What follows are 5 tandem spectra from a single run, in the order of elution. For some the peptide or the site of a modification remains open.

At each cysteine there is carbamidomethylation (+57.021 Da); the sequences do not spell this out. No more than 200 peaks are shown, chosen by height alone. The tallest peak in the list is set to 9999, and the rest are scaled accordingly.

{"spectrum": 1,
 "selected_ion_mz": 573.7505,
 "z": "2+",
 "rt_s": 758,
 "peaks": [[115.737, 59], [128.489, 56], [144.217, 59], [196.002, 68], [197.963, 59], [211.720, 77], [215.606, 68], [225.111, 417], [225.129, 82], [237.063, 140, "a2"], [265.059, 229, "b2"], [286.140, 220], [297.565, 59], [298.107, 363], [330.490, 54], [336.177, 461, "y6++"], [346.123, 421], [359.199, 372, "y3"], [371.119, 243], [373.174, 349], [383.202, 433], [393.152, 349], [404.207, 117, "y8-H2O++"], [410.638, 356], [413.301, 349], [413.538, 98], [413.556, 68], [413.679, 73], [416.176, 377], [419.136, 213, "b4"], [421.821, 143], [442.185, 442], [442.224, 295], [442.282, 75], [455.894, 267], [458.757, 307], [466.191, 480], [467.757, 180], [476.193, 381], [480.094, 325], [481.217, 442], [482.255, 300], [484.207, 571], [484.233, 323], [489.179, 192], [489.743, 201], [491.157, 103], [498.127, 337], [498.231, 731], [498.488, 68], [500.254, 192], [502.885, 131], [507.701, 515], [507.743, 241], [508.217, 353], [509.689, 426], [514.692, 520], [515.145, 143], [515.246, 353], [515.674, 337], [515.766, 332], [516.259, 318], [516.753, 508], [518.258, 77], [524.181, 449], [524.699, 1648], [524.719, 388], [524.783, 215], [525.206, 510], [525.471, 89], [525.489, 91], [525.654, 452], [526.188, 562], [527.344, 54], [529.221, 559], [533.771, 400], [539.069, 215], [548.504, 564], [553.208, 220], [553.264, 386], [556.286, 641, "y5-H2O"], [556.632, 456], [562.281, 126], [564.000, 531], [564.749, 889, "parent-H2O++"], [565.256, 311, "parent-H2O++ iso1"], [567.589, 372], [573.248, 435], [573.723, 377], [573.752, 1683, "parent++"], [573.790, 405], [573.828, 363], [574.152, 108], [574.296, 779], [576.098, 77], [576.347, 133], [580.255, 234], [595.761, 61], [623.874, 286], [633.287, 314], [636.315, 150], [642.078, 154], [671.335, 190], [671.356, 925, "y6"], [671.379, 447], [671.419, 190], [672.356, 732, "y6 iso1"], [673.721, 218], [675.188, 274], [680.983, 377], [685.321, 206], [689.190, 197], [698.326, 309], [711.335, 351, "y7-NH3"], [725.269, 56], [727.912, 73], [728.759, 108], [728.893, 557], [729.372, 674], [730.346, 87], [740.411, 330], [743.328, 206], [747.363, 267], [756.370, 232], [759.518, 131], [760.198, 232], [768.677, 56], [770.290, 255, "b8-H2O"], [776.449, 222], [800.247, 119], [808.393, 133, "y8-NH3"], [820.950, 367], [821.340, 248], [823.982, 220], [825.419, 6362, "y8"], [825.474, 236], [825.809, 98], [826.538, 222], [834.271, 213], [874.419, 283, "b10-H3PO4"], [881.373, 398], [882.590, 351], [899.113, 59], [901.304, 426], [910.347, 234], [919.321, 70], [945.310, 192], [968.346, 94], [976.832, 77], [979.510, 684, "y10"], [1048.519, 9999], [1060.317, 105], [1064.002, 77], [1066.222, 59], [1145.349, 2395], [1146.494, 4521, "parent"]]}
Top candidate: S(ph)PGPGPSQSPR
Certainty: confident, 99%
Molecular formula: C44H72N15O19P
Explained intensity: 28%

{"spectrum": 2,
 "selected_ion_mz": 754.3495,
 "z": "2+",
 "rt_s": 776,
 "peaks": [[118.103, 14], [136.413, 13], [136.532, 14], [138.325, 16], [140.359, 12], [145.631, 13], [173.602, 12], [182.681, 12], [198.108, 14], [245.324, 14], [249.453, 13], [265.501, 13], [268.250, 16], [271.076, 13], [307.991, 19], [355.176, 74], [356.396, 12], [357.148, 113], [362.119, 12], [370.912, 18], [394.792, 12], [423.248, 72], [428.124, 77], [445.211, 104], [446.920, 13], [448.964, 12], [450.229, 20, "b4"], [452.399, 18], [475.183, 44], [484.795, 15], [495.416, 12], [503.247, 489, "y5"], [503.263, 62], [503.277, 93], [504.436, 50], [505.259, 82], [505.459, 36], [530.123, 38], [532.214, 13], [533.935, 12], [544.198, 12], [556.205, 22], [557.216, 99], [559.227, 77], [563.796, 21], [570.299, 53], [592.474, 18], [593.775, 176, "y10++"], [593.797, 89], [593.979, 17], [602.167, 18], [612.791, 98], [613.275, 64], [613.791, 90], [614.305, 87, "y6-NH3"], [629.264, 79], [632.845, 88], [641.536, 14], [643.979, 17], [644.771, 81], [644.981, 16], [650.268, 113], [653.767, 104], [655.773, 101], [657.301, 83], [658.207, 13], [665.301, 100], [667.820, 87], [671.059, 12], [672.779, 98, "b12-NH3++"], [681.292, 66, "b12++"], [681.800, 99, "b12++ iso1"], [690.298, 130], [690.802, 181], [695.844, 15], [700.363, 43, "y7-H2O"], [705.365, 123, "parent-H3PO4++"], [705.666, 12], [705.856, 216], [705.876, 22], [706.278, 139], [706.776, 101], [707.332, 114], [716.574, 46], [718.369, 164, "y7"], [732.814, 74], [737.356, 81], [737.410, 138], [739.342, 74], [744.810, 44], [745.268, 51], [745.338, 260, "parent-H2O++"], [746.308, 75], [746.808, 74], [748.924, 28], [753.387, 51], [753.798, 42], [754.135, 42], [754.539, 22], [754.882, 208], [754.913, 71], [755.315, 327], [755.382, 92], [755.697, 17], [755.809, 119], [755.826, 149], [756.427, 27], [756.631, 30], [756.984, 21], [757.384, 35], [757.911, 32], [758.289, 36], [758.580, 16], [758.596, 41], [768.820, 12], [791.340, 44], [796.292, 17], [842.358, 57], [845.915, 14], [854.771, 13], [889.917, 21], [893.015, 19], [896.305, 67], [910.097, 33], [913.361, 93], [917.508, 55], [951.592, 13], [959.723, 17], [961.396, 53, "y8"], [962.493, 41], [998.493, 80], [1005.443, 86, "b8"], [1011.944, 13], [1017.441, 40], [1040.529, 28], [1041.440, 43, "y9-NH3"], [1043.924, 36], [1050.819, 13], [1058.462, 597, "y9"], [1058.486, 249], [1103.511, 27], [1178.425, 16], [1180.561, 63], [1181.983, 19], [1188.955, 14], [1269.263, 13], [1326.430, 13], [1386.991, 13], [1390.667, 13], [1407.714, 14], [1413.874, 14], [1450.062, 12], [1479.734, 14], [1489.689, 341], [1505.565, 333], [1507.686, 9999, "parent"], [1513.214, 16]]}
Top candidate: SSFKPY(ph)SKPGSDK
Certainty: probable, 85%
Close rivals: none of these - unlikely, 15%
Molecular formula: C64H99N16O24P
Explained intensity: 62%

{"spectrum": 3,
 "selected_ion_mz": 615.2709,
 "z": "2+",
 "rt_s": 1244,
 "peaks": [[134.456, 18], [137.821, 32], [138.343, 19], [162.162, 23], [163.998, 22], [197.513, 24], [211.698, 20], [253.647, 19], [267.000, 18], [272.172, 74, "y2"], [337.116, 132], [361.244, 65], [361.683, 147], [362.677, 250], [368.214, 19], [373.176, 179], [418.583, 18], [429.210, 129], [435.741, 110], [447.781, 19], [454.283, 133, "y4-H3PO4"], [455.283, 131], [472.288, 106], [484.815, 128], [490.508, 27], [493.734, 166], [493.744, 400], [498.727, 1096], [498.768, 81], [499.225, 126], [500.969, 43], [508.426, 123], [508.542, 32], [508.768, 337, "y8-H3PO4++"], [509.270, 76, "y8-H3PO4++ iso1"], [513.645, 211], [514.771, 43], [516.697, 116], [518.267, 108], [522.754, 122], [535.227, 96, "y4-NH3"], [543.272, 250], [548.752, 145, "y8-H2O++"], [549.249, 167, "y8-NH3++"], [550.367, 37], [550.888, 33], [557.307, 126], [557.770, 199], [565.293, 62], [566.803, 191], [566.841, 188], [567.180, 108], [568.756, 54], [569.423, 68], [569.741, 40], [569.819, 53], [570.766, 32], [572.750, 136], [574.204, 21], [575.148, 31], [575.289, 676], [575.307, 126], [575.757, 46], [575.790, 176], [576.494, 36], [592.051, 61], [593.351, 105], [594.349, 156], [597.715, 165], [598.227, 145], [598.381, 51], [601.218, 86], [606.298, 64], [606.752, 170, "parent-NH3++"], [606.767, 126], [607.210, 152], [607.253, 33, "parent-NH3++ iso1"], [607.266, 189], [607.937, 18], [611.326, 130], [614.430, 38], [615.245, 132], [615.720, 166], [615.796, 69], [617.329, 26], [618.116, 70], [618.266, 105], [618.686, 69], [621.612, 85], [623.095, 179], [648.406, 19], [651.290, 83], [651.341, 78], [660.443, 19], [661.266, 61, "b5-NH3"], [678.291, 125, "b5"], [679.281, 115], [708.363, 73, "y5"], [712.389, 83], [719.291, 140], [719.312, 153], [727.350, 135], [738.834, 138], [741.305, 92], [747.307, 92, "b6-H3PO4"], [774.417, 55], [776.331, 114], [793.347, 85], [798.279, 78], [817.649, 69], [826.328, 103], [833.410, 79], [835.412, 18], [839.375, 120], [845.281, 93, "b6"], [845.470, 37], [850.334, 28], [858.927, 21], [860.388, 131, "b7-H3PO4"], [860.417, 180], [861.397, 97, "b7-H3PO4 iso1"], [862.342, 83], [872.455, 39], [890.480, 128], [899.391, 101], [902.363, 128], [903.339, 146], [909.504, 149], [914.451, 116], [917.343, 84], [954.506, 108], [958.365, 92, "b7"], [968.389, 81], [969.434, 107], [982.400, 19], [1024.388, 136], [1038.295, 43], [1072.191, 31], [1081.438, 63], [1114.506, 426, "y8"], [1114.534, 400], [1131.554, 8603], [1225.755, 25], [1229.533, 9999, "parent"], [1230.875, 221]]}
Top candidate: DENYRS(ph)LPR
Certainty: probable, 90%
Molecular formula: C48H77N16O20P
Explained intensity: 36%

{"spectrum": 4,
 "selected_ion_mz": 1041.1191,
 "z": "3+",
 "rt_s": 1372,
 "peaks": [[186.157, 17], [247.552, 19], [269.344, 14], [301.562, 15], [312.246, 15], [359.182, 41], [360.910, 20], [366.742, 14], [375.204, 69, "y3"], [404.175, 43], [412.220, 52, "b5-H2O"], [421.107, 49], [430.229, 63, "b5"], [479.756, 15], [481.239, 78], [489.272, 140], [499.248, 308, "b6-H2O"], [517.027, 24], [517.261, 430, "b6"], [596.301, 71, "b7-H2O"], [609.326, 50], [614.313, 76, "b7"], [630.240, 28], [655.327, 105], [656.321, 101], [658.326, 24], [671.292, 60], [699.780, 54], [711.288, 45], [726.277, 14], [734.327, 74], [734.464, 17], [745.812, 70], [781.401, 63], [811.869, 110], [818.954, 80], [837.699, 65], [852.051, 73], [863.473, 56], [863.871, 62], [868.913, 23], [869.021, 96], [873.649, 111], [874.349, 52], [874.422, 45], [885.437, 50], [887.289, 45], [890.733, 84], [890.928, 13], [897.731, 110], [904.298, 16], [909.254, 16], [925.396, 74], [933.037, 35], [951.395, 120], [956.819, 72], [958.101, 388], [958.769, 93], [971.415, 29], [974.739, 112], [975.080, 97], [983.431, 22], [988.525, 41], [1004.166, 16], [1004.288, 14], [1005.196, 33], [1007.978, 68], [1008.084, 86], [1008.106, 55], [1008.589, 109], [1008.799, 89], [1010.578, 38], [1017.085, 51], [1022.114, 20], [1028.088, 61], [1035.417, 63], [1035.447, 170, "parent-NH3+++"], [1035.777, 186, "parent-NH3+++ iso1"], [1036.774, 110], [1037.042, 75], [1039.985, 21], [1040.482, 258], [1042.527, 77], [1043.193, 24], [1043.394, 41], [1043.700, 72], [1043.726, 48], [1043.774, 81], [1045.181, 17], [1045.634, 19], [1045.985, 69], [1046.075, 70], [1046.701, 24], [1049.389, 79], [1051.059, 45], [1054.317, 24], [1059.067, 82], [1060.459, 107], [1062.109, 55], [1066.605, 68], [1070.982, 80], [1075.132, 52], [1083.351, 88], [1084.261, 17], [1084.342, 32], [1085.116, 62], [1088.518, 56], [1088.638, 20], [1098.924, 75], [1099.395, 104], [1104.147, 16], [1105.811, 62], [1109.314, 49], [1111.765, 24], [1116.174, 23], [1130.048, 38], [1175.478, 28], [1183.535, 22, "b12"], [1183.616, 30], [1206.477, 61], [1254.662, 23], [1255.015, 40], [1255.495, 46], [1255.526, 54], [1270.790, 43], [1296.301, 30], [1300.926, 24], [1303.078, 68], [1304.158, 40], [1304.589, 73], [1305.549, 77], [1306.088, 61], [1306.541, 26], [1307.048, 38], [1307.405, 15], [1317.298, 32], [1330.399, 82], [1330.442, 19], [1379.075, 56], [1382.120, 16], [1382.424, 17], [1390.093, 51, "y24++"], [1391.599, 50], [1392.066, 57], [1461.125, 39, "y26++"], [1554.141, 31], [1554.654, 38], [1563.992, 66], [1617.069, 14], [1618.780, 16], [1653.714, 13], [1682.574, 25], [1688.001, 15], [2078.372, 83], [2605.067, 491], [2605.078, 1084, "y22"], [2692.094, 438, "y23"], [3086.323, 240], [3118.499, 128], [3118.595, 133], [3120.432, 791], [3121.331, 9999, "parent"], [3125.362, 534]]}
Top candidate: SLAASSPPPCSQPSQCPEEKPQESS(ph)PMK
Certainty: possible, 40%
Close rivals: SLAASSPPPCSQPSQCPEEKPQES(ph)SPMK - unlikely, 10%; none of these - possible, 50%
The doubt is over which residue is modified.

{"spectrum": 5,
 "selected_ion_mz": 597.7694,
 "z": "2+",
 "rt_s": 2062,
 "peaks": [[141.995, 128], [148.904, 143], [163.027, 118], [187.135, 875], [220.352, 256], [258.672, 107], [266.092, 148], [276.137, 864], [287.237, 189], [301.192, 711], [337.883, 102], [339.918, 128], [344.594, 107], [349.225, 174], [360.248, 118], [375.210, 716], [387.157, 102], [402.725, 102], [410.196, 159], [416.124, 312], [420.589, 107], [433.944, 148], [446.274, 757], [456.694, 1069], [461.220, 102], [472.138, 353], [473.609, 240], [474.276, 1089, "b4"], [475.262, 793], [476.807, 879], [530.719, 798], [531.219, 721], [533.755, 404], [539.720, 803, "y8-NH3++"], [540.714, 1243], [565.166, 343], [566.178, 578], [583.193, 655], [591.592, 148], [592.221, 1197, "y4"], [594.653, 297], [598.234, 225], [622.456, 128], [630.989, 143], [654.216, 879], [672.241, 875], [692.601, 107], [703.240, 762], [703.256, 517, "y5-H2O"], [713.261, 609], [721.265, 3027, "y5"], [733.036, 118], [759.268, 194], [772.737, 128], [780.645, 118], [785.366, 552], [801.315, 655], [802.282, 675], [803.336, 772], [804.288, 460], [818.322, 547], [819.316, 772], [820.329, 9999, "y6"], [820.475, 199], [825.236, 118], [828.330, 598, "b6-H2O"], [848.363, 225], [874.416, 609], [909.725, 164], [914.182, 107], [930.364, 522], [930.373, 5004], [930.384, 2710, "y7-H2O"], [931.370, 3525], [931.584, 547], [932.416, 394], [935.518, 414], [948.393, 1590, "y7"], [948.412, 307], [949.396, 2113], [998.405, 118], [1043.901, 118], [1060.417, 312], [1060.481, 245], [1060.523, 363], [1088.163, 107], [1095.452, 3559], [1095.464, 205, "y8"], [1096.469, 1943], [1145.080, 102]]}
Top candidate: VFQVEY(ph)AMK
Certainty: confident, 99%
Molecular formula: C52H80N11O17PS
Explained intensity: 33%

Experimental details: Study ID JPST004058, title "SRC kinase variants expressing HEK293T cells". The analysed material came from Homo sapiens. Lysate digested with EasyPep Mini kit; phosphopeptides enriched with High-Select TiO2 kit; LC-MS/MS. Sample details: strain: HEK293T; material: cell lysate; extract: TiO2 phosphopeptide enrichment. Enzyme used for proteolysis: trypsin.